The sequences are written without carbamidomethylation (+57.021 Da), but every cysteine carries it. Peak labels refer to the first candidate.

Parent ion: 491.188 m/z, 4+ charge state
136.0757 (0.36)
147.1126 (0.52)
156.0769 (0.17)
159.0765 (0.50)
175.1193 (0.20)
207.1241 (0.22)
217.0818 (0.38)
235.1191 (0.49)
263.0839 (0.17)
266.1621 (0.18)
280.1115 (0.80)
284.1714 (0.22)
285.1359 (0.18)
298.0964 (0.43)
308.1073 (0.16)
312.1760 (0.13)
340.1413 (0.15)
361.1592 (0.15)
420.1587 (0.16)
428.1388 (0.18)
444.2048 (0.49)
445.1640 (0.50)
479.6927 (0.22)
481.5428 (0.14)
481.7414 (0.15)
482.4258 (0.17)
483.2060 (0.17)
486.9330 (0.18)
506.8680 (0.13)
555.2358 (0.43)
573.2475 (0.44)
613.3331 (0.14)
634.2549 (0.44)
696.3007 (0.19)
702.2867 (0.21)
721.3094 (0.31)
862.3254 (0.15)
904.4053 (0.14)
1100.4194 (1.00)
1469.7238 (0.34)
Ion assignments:
147.1126,y1 +K
284.1714,y2 +H
444.2048,y3 +C
573.2475,y4 +E
702.2867,y5 +E
862.3254,y6 +C
308.1073,b2 +CF
445.1640,b3 +H
340.1413,b5++ +PH
420.1587,b6++ +C
1100.4194,b8 +FN
266.1621,y2-H2O
555.2358,y4-H2O
280.1115,a2
486.9330,prec-NH3++++
207.1241,int(HP-CO)
235.1191,int(HP)
285.1359,int(FH)
298.0964,int(HC)
Top candidate: CFHPHCFNCEECHK (prob. 99%)
Modifications: only the fixed ones
Calculated monoisotopic mass: 1960.7226 Da
Intensity explained: 59%
Backbone bonds with an ion: 10 of 13
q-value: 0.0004
Residues the ladder does not order: C1-F2, P4-H5, F7-N8

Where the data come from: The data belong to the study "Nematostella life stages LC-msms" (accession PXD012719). The sample analysed here came from Nematostella vectensis. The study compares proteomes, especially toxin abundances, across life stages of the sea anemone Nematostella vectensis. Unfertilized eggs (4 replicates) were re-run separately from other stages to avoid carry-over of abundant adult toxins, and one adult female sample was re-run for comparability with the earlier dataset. The enzyme used for digestion was trypsin. The instrument was Q Exactive. The peak lists were processed by MaxQuant, which moves fragments of known charge to their 1+ m/z.